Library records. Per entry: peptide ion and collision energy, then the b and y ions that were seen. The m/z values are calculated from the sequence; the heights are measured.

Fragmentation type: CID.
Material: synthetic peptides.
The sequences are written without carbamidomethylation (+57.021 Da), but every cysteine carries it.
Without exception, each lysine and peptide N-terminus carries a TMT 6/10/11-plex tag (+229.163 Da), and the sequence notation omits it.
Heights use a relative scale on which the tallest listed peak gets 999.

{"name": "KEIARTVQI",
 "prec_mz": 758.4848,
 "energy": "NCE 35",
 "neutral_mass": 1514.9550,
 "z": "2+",
 "peaks": [[359.229, 30, "y3"], [450.800, 30, "b4^2"], [528.850, 150, "b5^2"], [579.374, 120, "b6^2"], [587.428, 120, "b1"], [616.378, 70, "y5"], [628.908, 400, "b7^2"], [687.415, 80, "y6"], [692.937, 999, "b8^2"], [716.471, 230, "b2"], [800.499, 210, "y7"], [829.555, 70, "b3"], [900.592, 60, "b4"], [929.541, 120, "y8"], [1056.693, 10, "b5"], [1256.809, 60, "b7"]]}

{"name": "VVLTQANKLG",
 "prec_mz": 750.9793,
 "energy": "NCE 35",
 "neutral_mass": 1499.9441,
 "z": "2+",
 "peaks": [[329.239, 280, "b1"], [428.307, 320, "b2"], [537.329, 20, "y8^2"], [541.391, 250, "b3"], [546.381, 90, "y3"], [586.864, 200, "y9^2"], [642.439, 769, "b4"], [656.921, 999, "b8^2"], [660.424, 210, "y4"], [713.463, 689, "b9^2"], [731.461, 190, "y5"], [770.497, 100, "b5"], [841.534, 120, "b6"], [859.520, 160, "y6"], [955.577, 60, "b7"], [960.568, 310, "y7"], [1073.652, 270, "y8"], [1172.720, 370, "y9"]]}

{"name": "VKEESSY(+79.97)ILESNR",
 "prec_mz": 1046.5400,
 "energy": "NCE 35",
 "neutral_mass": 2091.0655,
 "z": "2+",
 "peaks": [[329.239, 60, "b1"], [366.206, 20, "y6^2"], [376.194, 619, "y3"], [487.721, 100, "y7^2"], [505.237, 240, "y4"], [559.827, 40, "b6^2"], [574.753, 20, "y9^2"], [618.321, 250, "y5"], [639.274, 10, "y10^2"], [681.341, 110, "b7^2"], [686.497, 450, "b2"], [703.795, 20, "y11^2"], [731.405, 190, "y6"], [737.883, 180, "b8^2"], [815.539, 749, "b3"], [858.947, 180, "b10^2"], [882.424, 420, "y12^2"], [902.463, 50, "b11^2"], [944.582, 999, "b4"], [959.484, 470, "b12^2"], [974.434, 430, "y7"], [1031.614, 270, "b5"], [1061.466, 90, "y8"], [1118.646, 100, "b6"], [1148.498, 539, "y9"], [1277.541, 100, "y10"], [1361.675, 70, "b7"], [1406.583, 50, "y11"], [1474.760, 220, "b8"], [1587.844, 210, "b9"], [1716.886, 390, "b10"], [1763.841, 110, "y12"], [1803.918, 30, "b11"], [1917.961, 130, "b12"]]}